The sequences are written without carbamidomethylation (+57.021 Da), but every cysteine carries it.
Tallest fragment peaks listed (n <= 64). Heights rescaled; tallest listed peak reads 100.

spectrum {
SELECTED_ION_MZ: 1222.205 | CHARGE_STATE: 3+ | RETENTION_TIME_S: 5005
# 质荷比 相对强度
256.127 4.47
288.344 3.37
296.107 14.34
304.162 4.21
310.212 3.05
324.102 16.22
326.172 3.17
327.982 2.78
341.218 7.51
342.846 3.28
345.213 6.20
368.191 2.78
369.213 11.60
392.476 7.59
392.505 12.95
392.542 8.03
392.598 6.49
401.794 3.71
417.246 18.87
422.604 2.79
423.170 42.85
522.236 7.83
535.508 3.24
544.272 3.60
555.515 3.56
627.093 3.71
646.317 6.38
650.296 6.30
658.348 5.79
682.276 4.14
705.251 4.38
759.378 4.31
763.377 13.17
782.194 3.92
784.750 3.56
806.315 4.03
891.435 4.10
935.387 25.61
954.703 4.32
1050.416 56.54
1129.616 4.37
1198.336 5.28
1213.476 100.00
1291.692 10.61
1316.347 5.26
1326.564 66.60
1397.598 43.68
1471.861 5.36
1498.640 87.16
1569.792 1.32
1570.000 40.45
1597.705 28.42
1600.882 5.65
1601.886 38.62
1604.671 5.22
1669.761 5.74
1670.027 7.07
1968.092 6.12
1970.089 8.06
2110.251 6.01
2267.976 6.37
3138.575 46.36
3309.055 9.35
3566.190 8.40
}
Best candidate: CYVVQLQELTECTEDQAVTALYDCENDIER - very high
Modifications: only the fixed ones; Chemical formula: C152H238N40O59S3; Theoretical neutral mass: 3663.6015 Da; Explained intensity: 61%; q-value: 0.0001; Protein: Ubiquitin associated protein 2 (A0A5K4F6F3); Taxon: Schistosoma mansoni
Peak identities:
ion	m/z
y2 +ER	304.16
y3 +I	417.25
y5 +ND	646.32
y7 +CE	935.39
y8 +D	1050.42
y9 +Y	1213.48
y10 +L	1326.56
y11 +A	1397.60
y12 +T	1498.64
y13 +V	1597.71
b2 +CY	324.10
b3 +V	423.17
b4 +V	522.24
b5 +Q	650.30
b6 +L	763.38
b7 +Q	891.44
b19	2267.98
a2	296.11
internal VQL	341.22

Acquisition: The material is from Schistosoma mansoni. The sample: material: esophageal fragment; time: adult, 45 days after mouse infection. Protein digestion was performed with trypsin.